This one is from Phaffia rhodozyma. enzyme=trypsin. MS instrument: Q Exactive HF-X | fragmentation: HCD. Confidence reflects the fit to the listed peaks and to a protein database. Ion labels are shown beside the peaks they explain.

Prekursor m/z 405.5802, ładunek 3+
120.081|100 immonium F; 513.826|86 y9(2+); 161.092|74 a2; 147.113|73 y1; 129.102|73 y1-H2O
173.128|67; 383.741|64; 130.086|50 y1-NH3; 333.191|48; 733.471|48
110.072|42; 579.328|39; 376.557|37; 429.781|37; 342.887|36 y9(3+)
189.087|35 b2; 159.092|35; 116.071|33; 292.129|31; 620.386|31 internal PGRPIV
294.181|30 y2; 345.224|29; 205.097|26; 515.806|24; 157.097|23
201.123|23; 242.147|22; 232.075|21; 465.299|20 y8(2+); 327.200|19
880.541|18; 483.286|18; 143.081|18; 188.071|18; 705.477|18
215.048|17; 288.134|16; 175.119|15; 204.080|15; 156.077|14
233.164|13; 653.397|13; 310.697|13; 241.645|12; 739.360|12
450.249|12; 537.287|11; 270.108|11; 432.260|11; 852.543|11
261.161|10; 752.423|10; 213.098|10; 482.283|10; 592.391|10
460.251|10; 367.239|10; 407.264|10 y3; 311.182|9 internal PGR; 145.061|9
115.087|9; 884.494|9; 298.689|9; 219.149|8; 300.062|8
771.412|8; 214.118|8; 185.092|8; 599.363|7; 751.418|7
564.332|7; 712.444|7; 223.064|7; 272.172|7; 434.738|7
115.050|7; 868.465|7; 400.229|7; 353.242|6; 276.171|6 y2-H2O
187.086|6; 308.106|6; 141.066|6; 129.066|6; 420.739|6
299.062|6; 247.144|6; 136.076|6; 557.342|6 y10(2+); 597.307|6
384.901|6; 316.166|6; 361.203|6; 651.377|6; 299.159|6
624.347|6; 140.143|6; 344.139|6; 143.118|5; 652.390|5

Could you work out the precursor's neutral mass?
1213.719 Da [(m/z − 1.00728) × 3].

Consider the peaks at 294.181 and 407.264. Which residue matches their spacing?
The distance between the peaks is 113.083, which fits the residue mass of leucine or isoleucine (L/I), 113.084.

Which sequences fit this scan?
TSPGRPIVLFK
Confidence: 0.99